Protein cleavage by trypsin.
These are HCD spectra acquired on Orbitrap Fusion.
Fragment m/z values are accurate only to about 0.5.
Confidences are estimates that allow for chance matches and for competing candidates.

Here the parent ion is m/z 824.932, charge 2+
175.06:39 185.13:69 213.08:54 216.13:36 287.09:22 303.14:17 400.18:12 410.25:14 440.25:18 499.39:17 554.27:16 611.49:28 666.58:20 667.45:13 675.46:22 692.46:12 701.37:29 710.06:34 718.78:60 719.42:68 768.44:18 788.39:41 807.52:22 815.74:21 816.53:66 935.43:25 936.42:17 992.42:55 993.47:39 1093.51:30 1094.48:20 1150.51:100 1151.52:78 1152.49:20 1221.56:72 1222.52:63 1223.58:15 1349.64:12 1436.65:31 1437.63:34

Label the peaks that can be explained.
y1 at 175.06, y2 at 303.14, y3 at 440.25, y4 at 554.27, y5 at 701.37, y6 at 788.39, y7 at 935.43, y8 at 992.42, y9 at 1093.51, y10 at 1150.51, y11 at 1221.56, y11²⁺ at 611.49, y12 at 1349.64, y12²⁺ at 675.46, y13 at 1436.65, y13²⁺ at 718.78, y14²⁺ at 768.44, b2 at 213.08, b5 at 499.39, b4-H2O at 410.25, a2 at 185.13, a4 at 400.18, prec-H2O²⁺ at 815.74, y7+i at 936.42, y8+i at 993.47, y9+i at 1094.48, y10+i at 1151.52, y11+i at 1222.52, y13+i at 1437.63

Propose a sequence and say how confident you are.
LVSQAGTGFSFNHKR
Assignment confidence: 99%

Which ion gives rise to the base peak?
At m/z 1150.51 the ion is y10, which denotes the last 10 residues (GTGFSFNHKR), charge 1+.

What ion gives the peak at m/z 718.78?
m/z 718.78 is due to y13²⁺, that is, the last 13 residues (SQAGTGFSFNHKR), charge 2+.

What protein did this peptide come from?
Large ribosomal subunit protein bL33m (Mrpl33, Q9CQP0), residues 20 to 34; the same sequence is also encoded elsewhere (other genes: 1).

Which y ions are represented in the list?
y1, y2, y3, y4, y5, y6, y7, y8, y9, y10, y11, y12, y13 and y14.